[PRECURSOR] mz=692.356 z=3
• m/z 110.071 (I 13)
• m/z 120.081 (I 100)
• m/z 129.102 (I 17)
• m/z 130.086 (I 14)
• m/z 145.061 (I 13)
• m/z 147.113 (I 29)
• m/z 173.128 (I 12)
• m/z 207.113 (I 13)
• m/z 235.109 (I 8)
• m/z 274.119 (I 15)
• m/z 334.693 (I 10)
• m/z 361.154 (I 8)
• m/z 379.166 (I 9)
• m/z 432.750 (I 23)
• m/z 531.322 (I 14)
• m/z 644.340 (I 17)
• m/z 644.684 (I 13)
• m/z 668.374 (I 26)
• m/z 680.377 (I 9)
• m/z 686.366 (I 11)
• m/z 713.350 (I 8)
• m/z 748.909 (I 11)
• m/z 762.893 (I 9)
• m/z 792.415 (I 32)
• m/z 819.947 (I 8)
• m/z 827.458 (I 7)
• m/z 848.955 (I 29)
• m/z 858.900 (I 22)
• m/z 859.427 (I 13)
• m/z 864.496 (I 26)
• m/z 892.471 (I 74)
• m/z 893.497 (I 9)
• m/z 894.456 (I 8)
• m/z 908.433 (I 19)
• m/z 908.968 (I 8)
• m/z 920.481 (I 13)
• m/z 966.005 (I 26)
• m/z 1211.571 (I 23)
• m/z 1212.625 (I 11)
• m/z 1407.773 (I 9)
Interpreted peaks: 147.113 (y1); 668.374 (y6); 334.693 (y6^2+); 864.496 (y8); 432.750 (y8^2+); 792.415 (y14^2+); 848.955 (y15^2+); 892.471 (y16^2+); 966.005 (y17^2+); 644.340 (y17^3+); 145.061 (b2); 379.166 (b4); 1211.571 (b11); 858.900 (b16^2+); 908.433 (b17^2+); 129.102 (y1-H2O); 130.086 (y1-NH3); 274.119 (b3-H2O); 361.154 (b4-H2O); 207.113 (int SF-CO); 235.109 (int SF); 110.071 (imm. H); 120.081 (imm. F)
Proposed sequence: GSFSLSVRDFDPVHGDVIK
P(correct): 0.99
Alternatives: nothing close
Modified residues: none
Calculated monoisotopic mass: 2074.0484 Da
Explained intensity: 77%
Source protein: Tyrosine-protein kinase Lyn (LYN, P07948)
Location: 163-181
Organism: Homo sapiens
Observed mass: 2074.046 Da
Order not shown by the fragments: G1-S2, S6-D11, P12-V13, H14-D16

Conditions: Species sampled: Homo sapiens. The peptides come from proteins digested with trypsin. Note that fragmentation was by HCD.